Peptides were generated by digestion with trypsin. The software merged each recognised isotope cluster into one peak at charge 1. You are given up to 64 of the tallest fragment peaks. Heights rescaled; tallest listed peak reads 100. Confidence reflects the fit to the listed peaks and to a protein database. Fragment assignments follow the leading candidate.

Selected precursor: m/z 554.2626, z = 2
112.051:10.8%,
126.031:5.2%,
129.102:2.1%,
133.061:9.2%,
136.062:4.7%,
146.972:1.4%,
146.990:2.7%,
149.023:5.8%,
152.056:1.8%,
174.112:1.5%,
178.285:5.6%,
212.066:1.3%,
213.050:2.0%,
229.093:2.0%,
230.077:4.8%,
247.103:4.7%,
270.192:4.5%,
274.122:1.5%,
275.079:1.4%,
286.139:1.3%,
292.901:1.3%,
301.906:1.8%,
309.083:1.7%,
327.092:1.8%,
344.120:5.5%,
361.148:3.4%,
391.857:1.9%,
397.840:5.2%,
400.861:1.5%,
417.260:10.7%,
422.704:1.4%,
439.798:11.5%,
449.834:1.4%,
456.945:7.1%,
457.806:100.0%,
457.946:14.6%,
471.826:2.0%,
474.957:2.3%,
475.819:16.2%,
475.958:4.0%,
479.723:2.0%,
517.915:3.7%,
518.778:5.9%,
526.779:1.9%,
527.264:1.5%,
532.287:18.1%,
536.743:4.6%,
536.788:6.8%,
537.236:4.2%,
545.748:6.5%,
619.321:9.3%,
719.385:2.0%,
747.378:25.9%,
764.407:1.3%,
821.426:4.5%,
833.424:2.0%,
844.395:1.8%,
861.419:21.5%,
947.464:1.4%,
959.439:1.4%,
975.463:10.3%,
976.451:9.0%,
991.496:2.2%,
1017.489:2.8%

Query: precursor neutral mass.
By the relation M = (m/z − 1.00728) × 2, M is 1106.511 Da.

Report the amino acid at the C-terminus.
Asparagine (N).

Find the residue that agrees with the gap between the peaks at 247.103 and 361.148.
The distance between the peaks is 114.045, which fits the residue mass of asparagine (N), 114.043.

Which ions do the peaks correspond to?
{"133.061": "y1", "229.093": "y2-H2O", "230.077": "y2-NH3", "247.103": "y2", "270.192": "b2", "344.120": "y3-NH3", "361.148": "y3", "417.260": "b3", "422.704": "b7-NH3^2", "479.723": "b8-NH3^2", "532.287": "b4", "545.748": "precursor-NH3^2", "619.321": "b5", "719.385": "a6", "747.378": "b6", "833.424": "a7", "844.395": "b7-NH3", "861.419": "b7", "947.464": "a8", "975.463": "b8"}

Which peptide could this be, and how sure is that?
RLFDSQNNN [firm, 99%]

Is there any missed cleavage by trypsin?
Yes, 1: after R1.